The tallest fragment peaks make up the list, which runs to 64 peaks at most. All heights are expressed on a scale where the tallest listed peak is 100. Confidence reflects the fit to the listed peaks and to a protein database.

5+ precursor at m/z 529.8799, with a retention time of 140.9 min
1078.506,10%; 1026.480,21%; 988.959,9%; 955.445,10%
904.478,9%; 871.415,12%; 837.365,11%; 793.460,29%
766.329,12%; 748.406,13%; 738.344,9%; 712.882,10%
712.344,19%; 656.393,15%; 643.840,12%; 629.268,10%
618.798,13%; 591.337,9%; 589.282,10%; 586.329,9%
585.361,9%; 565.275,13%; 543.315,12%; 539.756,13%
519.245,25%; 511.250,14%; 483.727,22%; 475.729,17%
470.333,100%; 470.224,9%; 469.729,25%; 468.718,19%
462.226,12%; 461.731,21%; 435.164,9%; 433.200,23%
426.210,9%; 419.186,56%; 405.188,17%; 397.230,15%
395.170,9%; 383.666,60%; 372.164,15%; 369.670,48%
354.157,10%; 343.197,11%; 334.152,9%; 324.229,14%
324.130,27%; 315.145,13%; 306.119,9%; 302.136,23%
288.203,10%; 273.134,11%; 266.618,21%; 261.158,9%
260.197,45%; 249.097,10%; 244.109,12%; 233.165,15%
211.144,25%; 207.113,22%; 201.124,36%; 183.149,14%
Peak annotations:
201.12 b2+
260.20 y2+
315.15 int AGW
324.13 int HAD
324.23 int PLL
372.16 int AYH
395.17 int HEAG
397.23 y7++
470.33 y4+
483.73 b9++
519.25 b10++
585.36 y5+
591.34 y10++
656.39 y6+
712.88 y12++
748.41 y13++
793.46 y7+
904.48 y8-NH3+
Top hit: TVAYHEAGHAIAGWFLQHADPLLK
How sure: 0.90
Modified residues: none | Formula: C124H181N33O32 | Calculated monoisotopic mass: 2644.3550 Da | Mass error: +3.0 ppm | Bonds covered: 11 of 23 | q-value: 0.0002 | Protein match: AFG3-like protein spg-7 (spg-7, Q9N3T5) | Location: 555-578 | Taxon: Caenorhabditis elegans | Precursor neutral mass: 2644.363 Da | Order not shown by the fragments: T1-V2, A3-H9, G13-W14, F15-Q17, P21-L22, L23-K24

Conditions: Species listed for the study: Caenorhabditis elegans and Homo sapiens. The peptides come from proteins digested with trypsin. Instrument: Q Exactive HF, HCD.